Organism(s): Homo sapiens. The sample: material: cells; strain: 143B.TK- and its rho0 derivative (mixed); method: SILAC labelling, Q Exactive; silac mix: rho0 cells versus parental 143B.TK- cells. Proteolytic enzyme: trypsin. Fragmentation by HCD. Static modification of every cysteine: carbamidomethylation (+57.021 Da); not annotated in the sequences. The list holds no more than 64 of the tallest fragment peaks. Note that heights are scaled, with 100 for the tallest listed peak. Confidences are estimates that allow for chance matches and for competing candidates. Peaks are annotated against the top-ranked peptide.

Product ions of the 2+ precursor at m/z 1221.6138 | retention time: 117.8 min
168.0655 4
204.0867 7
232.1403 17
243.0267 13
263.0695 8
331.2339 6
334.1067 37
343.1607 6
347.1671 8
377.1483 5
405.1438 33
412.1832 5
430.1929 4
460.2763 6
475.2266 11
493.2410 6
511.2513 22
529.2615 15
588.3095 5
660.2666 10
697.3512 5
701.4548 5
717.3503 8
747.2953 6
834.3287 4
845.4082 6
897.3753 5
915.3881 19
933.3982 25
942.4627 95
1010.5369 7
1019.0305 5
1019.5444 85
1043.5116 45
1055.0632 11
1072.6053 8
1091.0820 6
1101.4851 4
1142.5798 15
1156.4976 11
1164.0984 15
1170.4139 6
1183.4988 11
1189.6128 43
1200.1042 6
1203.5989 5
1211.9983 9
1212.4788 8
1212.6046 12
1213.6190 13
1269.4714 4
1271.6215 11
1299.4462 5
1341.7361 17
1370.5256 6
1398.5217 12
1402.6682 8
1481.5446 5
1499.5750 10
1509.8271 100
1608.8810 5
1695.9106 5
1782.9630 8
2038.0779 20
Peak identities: 263.07 is b2 | 331.23 is y3 | 334.11 is b3 | 343.16 is int(PGTS) | 377.15 is a4 | 405.14 is b4 | 430.19 is int(PGTSS) | 460.28 is y4 | 529.26 is int(PGTSSV) | 660.27 is b7 | 701.45 is y6 | 747.30 is b8 | 834.33 is b9 | 915.39 is b10-18 | 933.40 is b10 | 1010.54 is y21-18^2+ | 1019.54 is y21^2+ | 1055.06 is y22^2+ | 1072.61 is y10 | 1101.49 is b12 | 1164.10 is y24^2+ | 1189.61 is prec-64^2+ | 1212.60 is prec-18^2+ | 1341.74 is y13 | 1509.83 is y15 | 1608.88 is y16 | 1782.96 is y18 | 2038.08 is y21
Sequences that fit:
1. DM(+15.99)AAPGTSSVPAPTAGNAEKLEIAK (0.99)
PTMs: oxidation on M2
Calculated monoisotopic mass: 2441.2108 Da
Error: +0.9 ppm
Bonds covered: 13 of 24
From protein: Probable ATP-dependent RNA helicase DDX46 (DDX46, Q7L014)
Protein's organism: Homo sapiens